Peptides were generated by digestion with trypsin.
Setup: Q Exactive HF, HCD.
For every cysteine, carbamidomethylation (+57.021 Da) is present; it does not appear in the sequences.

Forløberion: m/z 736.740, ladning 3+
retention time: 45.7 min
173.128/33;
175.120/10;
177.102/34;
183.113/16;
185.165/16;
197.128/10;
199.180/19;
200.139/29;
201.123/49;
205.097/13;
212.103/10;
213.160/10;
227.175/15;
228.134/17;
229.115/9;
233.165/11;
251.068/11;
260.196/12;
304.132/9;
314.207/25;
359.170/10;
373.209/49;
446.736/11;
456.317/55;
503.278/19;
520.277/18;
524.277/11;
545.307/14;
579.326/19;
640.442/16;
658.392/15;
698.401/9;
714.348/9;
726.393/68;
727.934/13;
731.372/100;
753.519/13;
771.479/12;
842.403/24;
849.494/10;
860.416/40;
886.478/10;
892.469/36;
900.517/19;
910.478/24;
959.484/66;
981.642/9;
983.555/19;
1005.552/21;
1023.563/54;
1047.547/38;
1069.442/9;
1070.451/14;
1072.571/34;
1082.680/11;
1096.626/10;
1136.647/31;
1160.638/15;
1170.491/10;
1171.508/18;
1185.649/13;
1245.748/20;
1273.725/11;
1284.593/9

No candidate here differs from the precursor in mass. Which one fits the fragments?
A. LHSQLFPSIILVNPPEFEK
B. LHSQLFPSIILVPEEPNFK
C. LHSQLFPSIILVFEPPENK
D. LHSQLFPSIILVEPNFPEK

LHSQLFPSIILVEPNFPEK (D). Number of matched b and y ions: 9 for A, 9 for B, 9 for C and 12 for D.

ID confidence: 99%
Marked peaks:
731.372	y6
726.393	b6
959.484	y8
1023.563	b9
373.209	y3
860.416	y7
892.469	b8-H2O
1072.571	y9
1136.647	b10
842.403	y7-H2O
910.478	b8
1005.552	b9-H2O
579.326	b5
503.278	b9-H2O 2+
199.180	internal II-CO
520.277	y4
185.165	internal LV-CO
227.175	internal II
1185.649	y10
446.736	b8-H2O 2+
359.170	internal PNF
213.160	internal LV
212.103	internal PN
698.401	a6
714.348	y6-NH3
Probably co-isolated: TVLIM(+15.99)ELINNVAK [z=2] - b2 201.123, b3 314.207, y5 545.307, y6 658.392, y7 771.479, y8 900.517, y9 1047.547, y10 1160.638, y11 1273.725